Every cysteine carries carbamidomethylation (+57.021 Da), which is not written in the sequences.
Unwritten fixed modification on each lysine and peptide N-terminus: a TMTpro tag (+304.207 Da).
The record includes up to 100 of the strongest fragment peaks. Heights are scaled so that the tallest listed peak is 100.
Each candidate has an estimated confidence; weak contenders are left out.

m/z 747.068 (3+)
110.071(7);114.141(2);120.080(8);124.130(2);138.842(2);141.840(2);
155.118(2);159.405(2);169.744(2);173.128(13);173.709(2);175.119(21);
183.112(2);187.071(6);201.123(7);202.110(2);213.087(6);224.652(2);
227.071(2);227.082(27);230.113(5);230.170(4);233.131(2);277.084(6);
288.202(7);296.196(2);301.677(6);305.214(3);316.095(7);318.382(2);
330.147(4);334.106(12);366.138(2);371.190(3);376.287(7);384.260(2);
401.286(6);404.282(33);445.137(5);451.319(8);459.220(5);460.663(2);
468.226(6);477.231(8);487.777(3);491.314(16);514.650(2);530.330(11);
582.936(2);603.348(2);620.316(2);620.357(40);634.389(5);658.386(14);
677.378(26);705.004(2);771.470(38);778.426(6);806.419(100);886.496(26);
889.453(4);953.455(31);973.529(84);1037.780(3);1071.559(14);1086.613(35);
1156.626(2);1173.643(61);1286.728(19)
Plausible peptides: {"VSEGEM[Oxidation]LSLTDVQEILR": 0.99}
Backbone bonds with an ion: 14 of 16
Stretches of unproven order: T10-V12
Peak identities:
| m/z | ion |
|---|---|
| 173.128 | LS-CO internal |
| 175.119 | y(1) |
| 183.112 | LS-H2O internal |
| 187.071 | EG internal |
| 201.123 | LS internal |
| 277.084 | EM[Oxidation] internal |
| 288.202 | y(2) |
| 305.214 | tag ion |
| 316.095 | GEM[Oxidation]-H2O internal |
| 334.106 | GEM[Oxidation] internal |
| 371.190 | QEI internal |
| 376.287 | a(1) |
| 384.260 | y(3)-NH3 |
| 401.286 | y(3) |
| 404.282 | b(1) |
| 491.314 | b(2) |
| 530.330 | y(4) |
| 620.357 | b(3) |
| 658.386 | y(5) |
| 677.378 | b(4) |
| 778.426 | a(5) |
| 806.419 | b(5) |
| 889.453 | b(6)-CH4SO |
| 953.455 | b(6) |
| 973.529 | y(8) |
| 1086.613 | y(9) |
| 1156.626 | y(10)-NH3 |
| 1173.643 | y(10) |
| 1286.728 | y(11) |

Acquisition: The sample was digested using trypsin. The spectra were recorded on Orbitrap Exploris 480. Multiply charged fragments may be listed at their singly charged m/z, since the data were charge-deconvoluted.